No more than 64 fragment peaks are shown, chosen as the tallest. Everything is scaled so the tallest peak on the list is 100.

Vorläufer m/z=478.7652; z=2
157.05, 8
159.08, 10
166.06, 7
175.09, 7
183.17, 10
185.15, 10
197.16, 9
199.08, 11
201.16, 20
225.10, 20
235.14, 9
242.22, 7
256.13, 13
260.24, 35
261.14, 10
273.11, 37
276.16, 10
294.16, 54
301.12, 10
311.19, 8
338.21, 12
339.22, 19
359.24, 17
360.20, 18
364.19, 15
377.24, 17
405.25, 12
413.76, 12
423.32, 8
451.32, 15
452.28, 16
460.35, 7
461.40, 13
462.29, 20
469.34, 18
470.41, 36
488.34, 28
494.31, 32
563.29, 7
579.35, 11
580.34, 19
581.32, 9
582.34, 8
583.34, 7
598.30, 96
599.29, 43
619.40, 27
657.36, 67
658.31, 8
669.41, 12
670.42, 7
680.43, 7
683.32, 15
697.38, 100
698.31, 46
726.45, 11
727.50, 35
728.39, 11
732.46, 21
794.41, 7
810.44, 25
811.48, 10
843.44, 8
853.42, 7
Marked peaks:
y2-H2O	242.22
y2	260.24
b2	261.14
y3	359.24
b5-H2O	580.34
b5	598.30
b5 13C	599.29
a6	669.41
b6-NH3	680.43
b6	697.38
b6 13C	698.31
b7	810.44
b7 13C	811.48
Sequences that fit: {"Q[Deamidated]MLSHVLK": 0.98}
Modified residues: deamidation on Q1 | Theoretical neutral mass: 955.5161 Da | Matched intensity: 34% | Bond coverage: 4 of 7 | Stretches of unproven order: Q1-M2, L3-H5

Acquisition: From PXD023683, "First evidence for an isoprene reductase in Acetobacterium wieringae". Protease used: trypsin. How were the spectra acquired? On Orbitrap Fusion Lumos, using HCD. Expect fragment mass errors of up to 0.5 m/z.